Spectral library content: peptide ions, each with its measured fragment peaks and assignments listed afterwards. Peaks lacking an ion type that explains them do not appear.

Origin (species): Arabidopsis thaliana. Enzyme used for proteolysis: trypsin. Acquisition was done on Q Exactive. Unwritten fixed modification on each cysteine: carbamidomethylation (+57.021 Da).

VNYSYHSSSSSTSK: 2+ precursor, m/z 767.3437
  [110.0716, 54] = Imm-H
  [129.1024, 96] = y(1)-H2O
  [130.0865, 35] = y(1)-NH3
  [136.0757, 59] = Imm-Y
  [147.1129, 54] = y(1)
  [197.0921, 12] = b(2)-NH3
  [214.1185, 100] = b(2)
  [225.0977, 7] = internal HS
  [234.1447, 40] = y(2)
  [250.1178, 20] = internal NY-CO
  [278.1127, 6] = internal NY
  [335.1926, 12] = y(3)
  [377.1829, 8] = b(3)
  [422.2241, 6] = y(4)
  [445.2044, 6] = y(9)-H2O++
  [446.2041, 8] = b(4)-H2O
  [454.2145, 19] = y(9)++
  [509.2529, 7] = y(5)
  [683.3245, 21] = y(7)
  [752.3367, 7] = y(8)-H2O
  [770.3535, 72] = y(8)
  [889.4008, 6] = y(9)-H2O
  [907.4136, 51] = y(9)
  [1070.4735, 11] = y(10)
  [1157.5125, 26] = y(11)
Chance of being right: 99%